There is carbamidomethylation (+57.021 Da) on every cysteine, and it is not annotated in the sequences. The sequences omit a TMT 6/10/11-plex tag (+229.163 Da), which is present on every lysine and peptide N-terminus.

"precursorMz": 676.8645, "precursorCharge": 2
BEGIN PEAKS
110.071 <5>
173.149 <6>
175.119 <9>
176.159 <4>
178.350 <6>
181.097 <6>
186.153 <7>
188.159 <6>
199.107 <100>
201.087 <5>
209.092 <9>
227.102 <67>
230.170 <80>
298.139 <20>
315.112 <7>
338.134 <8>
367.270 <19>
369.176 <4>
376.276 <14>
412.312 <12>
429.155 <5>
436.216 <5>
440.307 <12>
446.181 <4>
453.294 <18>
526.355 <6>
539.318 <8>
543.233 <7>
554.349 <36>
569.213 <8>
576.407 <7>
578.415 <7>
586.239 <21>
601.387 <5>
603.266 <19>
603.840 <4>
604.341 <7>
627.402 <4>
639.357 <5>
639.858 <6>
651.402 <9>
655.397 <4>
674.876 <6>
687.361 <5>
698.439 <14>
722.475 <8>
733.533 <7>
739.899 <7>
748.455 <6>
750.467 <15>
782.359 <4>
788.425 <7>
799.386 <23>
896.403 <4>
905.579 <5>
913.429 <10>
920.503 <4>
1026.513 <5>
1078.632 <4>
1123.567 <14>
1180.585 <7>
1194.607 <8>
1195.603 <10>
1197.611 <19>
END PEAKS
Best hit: PLNPVPGCNR
Match probability: 99%
Mods: only the fixed ones
Theoretical neutral mass: 1351.7233 Da
Precursor mass error: -6.6 ppm
Share of listed intensity explained: 36%
Residues the ladder does not order: P6-N9
Identified fragments: 230.170 intact tag, 554.349 b3+, 799.386 y7+, 586.239 y5-NH3+, 603.266 y5+, 750.467 b5+, 440.307 b2+, 412.312 a2+, 913.429 y8+, 175.119 y1+, 651.402 b4+, 722.475 a5+, 315.112 internal PGC, 526.355 a3+, 1026.513 y9+, 429.155 internal PGCN, 782.359 y7-NH3+, 896.403 y8-NH3+

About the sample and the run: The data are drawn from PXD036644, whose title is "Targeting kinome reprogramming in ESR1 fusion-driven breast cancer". The study covers Homo sapiens and Mus musculus. Conditions of this sample: material: patient-derived xenograft tumor; clinical group: ER-positive breast cancer; fraction: 04. The peptides come from proteins digested with trypsin. Acquisition: HCD on LTQ Orbitrap.